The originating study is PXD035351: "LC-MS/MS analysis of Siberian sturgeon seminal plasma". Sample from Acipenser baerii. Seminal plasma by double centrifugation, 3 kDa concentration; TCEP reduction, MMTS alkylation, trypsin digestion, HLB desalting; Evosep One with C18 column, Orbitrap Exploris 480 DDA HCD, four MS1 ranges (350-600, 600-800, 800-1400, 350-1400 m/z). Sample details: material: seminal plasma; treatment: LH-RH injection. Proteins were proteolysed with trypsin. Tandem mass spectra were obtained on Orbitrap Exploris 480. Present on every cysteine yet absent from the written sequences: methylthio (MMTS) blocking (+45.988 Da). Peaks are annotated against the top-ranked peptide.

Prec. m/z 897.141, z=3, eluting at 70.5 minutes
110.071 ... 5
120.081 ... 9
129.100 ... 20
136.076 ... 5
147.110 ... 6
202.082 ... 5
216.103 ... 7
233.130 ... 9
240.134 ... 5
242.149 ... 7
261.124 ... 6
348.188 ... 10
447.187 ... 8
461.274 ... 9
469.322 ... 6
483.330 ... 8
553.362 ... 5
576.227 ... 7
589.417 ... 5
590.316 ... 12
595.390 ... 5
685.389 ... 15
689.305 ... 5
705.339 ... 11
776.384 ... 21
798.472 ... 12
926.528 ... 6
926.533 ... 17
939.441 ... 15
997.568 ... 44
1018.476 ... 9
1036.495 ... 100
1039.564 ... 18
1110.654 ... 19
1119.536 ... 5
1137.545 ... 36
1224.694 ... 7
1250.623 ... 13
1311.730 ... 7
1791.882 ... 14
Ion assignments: 348.188 [y3] | 461.274 [y4] | 590.316 [y5] | 705.339 [y6] | 776.384 [y7] | 939.441 [y8] | 1036.495 [y9] | 1137.545 [y10] | 1250.623 [y11] | 483.330 [b4] | 685.389 [b6] | 798.472 [b7] | 926.533 [b8] | 997.568 [b9] | 1110.654 [b10] | 1224.694 [b11] | 1311.730 [b12] | 1018.476 [y9-H2O] | 1119.536 [y10-H2O] | 240.134 [b2-NH3] | 202.082 [internal NS] | 233.130 [internal PY-CO] | 242.149 [internal QL] | 261.124 [internal PY] | 447.187 [internal PYAD] | 576.227 [internal PYADE] | 136.076 [imm(Y)]
Call: KQLLSDLQALNSQLTPYADELNSK - confident
Mods: none
Monoisotopic mass: 2688.3970 Da
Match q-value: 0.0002